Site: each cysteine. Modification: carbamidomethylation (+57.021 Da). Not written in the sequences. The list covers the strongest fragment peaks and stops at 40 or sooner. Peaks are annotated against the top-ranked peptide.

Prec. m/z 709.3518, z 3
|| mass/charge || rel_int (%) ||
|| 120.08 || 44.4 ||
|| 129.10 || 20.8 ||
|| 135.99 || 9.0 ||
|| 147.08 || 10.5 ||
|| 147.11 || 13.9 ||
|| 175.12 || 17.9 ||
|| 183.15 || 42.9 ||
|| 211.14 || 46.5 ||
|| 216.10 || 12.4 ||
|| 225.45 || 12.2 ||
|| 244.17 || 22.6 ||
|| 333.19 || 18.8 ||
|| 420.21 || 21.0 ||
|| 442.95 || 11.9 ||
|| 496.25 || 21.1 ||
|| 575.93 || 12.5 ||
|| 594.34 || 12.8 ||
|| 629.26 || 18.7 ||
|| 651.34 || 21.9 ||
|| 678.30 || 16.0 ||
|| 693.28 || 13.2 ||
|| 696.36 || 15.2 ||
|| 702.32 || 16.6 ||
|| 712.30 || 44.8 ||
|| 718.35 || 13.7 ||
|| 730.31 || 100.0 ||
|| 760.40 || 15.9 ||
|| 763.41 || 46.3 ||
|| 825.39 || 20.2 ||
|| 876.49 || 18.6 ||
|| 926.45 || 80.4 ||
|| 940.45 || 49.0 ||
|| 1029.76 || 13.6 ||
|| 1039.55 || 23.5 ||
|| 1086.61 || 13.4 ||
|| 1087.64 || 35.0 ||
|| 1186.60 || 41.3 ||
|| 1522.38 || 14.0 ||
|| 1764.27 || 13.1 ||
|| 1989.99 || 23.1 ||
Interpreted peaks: 120.08 (imm F), 129.10 (y1-H2O), 147.11 (y1), 183.15 (int PL-CO), 211.14 (int PL), 420.21 (y4), 629.26 (b7), 651.34 (b13²⁺), 696.36 (y6), 702.32 (a8), 712.30 (b8-H2O), 730.31 (b8), 825.39 (y7), 926.45 (y8), 940.45 (b10), 1186.60 (y10)
Suggested sequence: RDGGDAGTPLFLTEYIESGK, good, 90%
Modified residues: none
Calculated mass: 2125.0328 Da
Precursor error: +0.4 ppm
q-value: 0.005
From protein: Carboxypeptidase (LOC113494524, A0A7E5VK88)
Taxon: Trichoplusia ni
Stretches of unproven order: R1-G7, P9-L10, F11-L12, Y15-I16, E17-G19

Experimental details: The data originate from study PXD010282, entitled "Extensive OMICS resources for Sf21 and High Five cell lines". Species in the dataset: Spodoptera frugiperda and Trichoplusia ni. Sample conditions: strain: High Five; material: cells; extract: tryptic peptides, high pH reversed-phase prefractionated; method: MaxQuant Andromeda peak list, HCD FTMS. The peptides result from digestion with trypsin. The software merged each recognised isotope cluster into one peak at charge 1.